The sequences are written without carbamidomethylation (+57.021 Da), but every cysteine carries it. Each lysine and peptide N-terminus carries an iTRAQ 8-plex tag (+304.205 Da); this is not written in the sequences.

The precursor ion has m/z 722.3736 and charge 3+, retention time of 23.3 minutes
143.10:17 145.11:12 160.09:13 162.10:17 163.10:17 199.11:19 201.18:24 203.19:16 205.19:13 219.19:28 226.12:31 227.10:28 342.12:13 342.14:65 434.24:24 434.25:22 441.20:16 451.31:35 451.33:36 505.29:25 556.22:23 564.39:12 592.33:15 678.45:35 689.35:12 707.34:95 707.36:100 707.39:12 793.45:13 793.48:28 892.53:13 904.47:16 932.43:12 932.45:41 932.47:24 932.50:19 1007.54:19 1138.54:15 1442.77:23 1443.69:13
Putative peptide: EASDPQPEDVDGGLK - confident, 99%
Modifications: only the fixed ones; Molecular formula: C78[13C]14H149N23[15N]2O34; Mass error: -5.5 ppm; Bonds covered: 10 of 14; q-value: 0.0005; Protein match: F-actin-capping protein subunit alpha (CAPZA1, A0ABI8A7Q3); Residues: 104-118; Organism: Felis catus; Residues whose order the peaks leave open: P5-Q6, P7-D9
Assignments: 434.25 -> b1; 441.20 -> internal-PEDV; 451.31 -> y1; 505.29 -> b2; 564.39 -> y2; 592.33 -> b3; 678.45 -> y4; 689.35 -> b4-H2O; 707.36 -> b4; 793.48 -> y5; 892.53 -> y6; 904.47 -> a6; 932.47 -> b6

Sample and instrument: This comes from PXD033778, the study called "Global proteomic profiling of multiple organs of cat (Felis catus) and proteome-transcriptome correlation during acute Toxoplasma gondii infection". The sample is from Felis catus. Experimental condition: time: 7 days post-infection. enzyme=trypsin. What were the spectra measured on? TripleTOF 5600.